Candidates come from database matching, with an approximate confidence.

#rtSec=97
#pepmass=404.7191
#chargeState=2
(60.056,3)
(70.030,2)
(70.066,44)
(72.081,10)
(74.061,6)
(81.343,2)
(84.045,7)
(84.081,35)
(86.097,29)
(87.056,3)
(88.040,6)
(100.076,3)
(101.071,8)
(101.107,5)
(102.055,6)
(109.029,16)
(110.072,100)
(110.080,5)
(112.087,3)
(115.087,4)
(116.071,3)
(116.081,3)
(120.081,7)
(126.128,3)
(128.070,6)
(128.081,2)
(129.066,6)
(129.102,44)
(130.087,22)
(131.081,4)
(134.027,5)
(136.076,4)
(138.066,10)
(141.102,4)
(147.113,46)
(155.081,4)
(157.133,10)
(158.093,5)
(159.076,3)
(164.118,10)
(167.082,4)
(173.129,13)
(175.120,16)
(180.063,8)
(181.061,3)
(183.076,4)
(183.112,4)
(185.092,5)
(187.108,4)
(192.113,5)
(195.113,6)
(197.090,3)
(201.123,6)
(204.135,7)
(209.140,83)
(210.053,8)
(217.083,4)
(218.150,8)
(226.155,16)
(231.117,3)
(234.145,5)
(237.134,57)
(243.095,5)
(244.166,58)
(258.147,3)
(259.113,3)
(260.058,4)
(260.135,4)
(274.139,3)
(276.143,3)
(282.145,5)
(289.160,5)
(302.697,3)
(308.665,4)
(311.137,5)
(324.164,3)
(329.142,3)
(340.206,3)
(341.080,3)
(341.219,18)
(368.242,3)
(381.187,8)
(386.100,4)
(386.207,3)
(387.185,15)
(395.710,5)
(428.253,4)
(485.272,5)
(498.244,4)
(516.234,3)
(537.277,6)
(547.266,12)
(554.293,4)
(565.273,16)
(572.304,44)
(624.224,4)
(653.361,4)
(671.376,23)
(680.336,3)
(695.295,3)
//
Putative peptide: HVSGPSPK (99%)
Modifications: none
Chemical formula: C35H57N11O11
Theoretical neutral mass: 807.4239 Da
Precursor mass error: -0.3 ppm
Explained intensity: 63%
Cleavages seen: 6 of 7
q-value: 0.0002
Residues whose order the peaks leave open: P5-S6
Fragment assignments:
* 110.072 = immonium H
* 209.140 = a2
* 244.166 = y2
* 237.134 = b2
* 147.113 = y1
* 572.304 = y6
* 129.102 = y1-H2O
* 70.066 = immonium P
* 84.081 = immonium K-NH3
* 671.376 = y7
* 130.087 = y1-NH3
* 226.155 = y2-H2O
* 565.273 = b6
* 547.266 = b6-H2O
* 72.081 = immonium V
* 381.187 = b4
* 537.277 = a6
* 395.710 = p-H2O 2+
* 485.272 = y5
* 282.145 = internal-PSP
* 101.107 = immonium K
* 185.092 = internal-PS
* 428.253 = y4
* 187.108 = internal-VS
* 155.081 = internal-GP
* 167.082 = internal-PS-H2O
* 653.361 = y7-H2O
* 554.293 = y6-H2O
* 324.164 = b3

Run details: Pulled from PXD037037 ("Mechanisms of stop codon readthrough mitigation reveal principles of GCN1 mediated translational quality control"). Organisms in this study: Caenorhabditis elegans and Homo sapiens. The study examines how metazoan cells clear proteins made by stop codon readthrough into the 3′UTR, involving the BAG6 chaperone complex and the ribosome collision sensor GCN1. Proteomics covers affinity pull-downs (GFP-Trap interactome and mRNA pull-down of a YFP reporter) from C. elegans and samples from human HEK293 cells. Proteolytic enzyme: trypsin. Mass spectrometer Q Exactive HF, fragmentation HCD.